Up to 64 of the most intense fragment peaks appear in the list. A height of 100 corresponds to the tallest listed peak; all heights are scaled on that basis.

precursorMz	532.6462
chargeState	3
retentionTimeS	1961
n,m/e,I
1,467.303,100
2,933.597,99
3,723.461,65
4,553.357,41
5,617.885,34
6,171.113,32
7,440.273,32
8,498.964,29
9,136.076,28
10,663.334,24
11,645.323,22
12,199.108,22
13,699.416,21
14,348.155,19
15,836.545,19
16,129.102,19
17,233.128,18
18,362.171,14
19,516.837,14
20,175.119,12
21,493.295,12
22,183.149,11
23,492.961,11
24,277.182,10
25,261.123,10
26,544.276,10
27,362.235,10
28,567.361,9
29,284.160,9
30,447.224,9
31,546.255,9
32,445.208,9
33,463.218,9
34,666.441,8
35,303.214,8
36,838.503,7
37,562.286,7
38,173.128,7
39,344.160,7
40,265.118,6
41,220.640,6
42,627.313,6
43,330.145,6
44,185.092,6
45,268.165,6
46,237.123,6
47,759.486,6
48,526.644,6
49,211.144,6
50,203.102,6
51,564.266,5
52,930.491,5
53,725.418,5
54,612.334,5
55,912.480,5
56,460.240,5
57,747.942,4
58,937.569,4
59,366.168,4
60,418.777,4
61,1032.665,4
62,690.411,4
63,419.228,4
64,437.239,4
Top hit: TPYTTVPLGIIHKR
Estimated confidence: 99%
Chemical formula: C74H122N20O19 | Calculated monoisotopic mass: 1594.9195 Da | Intensity explained: 87% | Cleavages seen: 13 of 13 | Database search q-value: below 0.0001 | Observed mass: 1594.917 Da | Order not shown by the fragments: none
Labelled peaks: 136.076 immonium Y, 171.113 a_2, 175.119 y_1, 183.149 internal-PL-CO, 185.092 internal-TT-H2O, 199.108 b_2, 203.102 internal-TT, 211.144 internal-PL, 220.640 y_3++, 233.128 internal-PY-CO, 237.123 internal-YT-CO, 261.123 internal-PY, 265.118 internal-YT, 268.165 internal-PLG, 277.182 y_4++, 303.214 y_2, 344.160 b_3-H2O, 348.155 internal-YTT-H2O, 362.171 b_3, 362.235 y_6++, 366.168 internal-YTT, 418.777 y_7++, 440.273 y_3, 445.208 b_4-H2O, 463.218 b_4, 467.303 y_8++, 498.964 y_13+++, 516.837 y_9++, 526.644 p-H2O+++, 546.255 b_5-H2O, 553.357 y_4, 562.286 internal-PYTTV, 564.266 b_5, 567.361 y_10++, 617.885 y_11++, 645.323 b_6-H2O, 663.334 b_6, 666.441 y_5, 690.411 y_12-H2O++, 699.416 y_12++, 723.461 y_6, 747.942 y_13++, 836.545 y_7, 912.480 b_9-H2O, 930.491 b_9, 933.597 y_8, 1032.665 y_9

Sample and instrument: The sample was taken from Prevotella intermedia ATCC 25611 = DSM 20706. Experimental condition: strain: ATCC 25611. For digestion, trypsin was used. Instrument: Orbitrap Fusion Lumos.